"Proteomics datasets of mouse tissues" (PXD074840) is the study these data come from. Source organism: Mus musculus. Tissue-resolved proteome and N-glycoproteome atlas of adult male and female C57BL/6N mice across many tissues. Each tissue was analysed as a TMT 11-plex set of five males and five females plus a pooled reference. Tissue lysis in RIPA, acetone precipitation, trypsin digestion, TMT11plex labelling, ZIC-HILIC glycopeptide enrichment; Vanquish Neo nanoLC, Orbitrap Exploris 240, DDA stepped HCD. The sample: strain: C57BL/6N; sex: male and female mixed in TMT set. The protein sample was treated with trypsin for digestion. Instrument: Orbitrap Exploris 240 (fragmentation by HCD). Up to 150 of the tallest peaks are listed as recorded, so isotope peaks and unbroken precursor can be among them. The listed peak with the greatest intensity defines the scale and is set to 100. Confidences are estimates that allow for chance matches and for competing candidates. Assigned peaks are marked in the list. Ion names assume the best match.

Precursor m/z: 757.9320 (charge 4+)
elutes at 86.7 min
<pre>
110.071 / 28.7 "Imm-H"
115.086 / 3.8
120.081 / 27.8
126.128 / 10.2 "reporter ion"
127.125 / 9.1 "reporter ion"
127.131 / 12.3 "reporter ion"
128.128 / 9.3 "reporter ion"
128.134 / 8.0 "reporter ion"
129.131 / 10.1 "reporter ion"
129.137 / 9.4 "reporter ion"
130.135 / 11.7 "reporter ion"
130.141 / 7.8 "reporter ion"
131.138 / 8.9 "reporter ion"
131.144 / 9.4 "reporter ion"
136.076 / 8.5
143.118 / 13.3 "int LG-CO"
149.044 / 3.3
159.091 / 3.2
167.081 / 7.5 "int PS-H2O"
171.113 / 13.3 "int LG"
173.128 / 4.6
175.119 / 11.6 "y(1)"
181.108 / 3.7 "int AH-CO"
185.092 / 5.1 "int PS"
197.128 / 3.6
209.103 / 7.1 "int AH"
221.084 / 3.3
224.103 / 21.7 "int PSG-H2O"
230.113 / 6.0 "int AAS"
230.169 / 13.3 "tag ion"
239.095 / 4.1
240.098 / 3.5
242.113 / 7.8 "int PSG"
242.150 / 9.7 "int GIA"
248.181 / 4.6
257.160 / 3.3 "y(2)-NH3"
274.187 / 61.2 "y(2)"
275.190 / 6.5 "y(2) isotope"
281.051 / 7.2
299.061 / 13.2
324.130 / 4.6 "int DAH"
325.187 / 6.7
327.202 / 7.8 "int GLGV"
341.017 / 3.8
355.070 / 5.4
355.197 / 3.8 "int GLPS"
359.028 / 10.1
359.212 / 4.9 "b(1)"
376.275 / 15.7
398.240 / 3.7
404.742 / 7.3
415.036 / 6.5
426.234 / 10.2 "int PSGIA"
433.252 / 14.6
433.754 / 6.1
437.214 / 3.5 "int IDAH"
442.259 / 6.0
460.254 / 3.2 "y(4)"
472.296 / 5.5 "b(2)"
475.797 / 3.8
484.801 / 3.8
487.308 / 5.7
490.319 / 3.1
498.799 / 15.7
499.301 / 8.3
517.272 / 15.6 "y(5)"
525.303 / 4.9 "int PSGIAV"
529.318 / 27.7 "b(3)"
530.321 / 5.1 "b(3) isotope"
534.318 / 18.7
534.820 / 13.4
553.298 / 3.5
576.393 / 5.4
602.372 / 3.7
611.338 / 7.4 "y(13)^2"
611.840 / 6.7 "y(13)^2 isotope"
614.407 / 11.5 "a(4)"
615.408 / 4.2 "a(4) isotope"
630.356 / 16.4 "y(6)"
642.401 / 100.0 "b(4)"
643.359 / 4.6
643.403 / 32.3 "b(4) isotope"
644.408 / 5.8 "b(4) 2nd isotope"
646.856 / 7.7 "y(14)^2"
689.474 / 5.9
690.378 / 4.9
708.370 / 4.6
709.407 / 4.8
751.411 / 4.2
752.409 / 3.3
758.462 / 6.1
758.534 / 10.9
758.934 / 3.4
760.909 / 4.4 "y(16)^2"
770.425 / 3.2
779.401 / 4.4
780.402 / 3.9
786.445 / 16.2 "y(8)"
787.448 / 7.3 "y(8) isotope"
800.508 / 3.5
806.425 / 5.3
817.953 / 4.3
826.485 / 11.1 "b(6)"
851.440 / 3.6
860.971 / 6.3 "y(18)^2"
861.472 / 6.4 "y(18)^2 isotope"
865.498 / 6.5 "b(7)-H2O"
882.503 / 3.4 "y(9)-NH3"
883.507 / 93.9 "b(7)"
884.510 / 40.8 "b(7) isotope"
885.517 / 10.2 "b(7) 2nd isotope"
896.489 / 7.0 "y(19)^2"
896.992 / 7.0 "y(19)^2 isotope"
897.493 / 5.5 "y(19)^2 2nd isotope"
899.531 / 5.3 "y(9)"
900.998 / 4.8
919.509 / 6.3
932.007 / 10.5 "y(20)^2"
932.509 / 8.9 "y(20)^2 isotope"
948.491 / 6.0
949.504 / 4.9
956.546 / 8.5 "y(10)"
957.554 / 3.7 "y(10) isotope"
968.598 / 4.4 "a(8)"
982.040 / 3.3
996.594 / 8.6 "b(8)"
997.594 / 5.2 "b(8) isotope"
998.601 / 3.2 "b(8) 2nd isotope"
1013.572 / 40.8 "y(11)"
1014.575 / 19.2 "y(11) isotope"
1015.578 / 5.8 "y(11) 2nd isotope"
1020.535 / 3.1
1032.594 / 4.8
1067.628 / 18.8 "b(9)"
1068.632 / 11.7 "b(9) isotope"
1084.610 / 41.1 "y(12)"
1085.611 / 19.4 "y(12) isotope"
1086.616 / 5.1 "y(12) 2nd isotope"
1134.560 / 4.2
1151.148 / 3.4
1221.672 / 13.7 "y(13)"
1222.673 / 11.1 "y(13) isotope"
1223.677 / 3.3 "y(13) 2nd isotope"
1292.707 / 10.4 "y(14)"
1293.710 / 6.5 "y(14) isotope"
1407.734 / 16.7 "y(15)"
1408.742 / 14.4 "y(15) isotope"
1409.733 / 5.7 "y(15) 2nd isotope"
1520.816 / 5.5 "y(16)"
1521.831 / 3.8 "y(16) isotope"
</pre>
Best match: (tmt)-ELGLPSGIAVAASLIDAHAGGLGVIGADVR [0.99]
PTMs: a TMT 6/10/11-plex tag on the N-terminus; Mass error: +2.3 ppm; Matched intensity: 75%; Bonds covered: 25 of 29; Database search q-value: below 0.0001; Source protein: FGGY carbohydrate kinase domain-containing protein (Fggy, A2AJL3); Position in protein: 246-275; Species: Mus musculus; Precursor neutral mass: 3027.699 Da; Residues whose order the peaks leave open: P5-S6, S13-L14, G23-V24, A27-D28